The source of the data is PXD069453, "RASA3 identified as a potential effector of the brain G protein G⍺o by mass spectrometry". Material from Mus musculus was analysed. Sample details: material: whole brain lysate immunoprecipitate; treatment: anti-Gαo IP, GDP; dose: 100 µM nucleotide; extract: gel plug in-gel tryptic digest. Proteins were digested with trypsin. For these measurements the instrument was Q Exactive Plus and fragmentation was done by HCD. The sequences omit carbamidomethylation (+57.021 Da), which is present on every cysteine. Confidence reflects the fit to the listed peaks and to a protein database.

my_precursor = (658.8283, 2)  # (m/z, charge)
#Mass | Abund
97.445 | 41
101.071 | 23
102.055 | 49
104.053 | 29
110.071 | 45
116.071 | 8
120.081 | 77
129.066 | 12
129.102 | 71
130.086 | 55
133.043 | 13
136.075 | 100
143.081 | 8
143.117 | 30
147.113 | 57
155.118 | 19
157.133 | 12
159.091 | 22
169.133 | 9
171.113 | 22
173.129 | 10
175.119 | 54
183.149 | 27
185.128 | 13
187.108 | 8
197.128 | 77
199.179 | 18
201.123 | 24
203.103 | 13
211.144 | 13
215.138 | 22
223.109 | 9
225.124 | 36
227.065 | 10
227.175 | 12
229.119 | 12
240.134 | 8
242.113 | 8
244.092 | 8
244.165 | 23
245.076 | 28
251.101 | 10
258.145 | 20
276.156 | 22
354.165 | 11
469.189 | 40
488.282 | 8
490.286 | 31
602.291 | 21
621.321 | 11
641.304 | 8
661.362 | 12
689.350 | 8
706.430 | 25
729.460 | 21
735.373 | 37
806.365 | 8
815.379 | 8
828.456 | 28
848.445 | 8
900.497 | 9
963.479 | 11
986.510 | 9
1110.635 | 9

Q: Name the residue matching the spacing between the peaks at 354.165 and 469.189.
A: The gap comes to 115.024. The residue that fits is aspartate (D), residue mass 115.027.

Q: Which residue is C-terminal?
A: Lysine (K)

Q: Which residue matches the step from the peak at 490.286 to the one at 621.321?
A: The two peaks differ by 131.035; this matches methionine (M), residue mass 131.040.

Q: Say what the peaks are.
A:
  147.113 y1
  276.156 y2
  490.286 y4
  621.321 y5
  735.373 y6
  848.445 y7
  963.479 y8
  225.124 b2
  354.165 b3
  469.189 b4
  129.102 y1-H2O
  130.086 y1-NH3
  258.145 y2-H2O
  197.128 a2
  101.071 Imm-Q
  102.055 Imm-E
  104.053 Imm-M

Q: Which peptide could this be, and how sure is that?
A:
1) (-17.03)-QIEDLNMTLEK (probable, 90%)

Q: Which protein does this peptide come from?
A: Cytospin-A (Specc1l, Q2KN98), residues 662 to 672.

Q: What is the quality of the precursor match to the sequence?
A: Theory gives m/z 658.8238; the error is then +6.9 ppm.

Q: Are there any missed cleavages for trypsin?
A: None present.

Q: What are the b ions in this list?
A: b2, b3 and b4.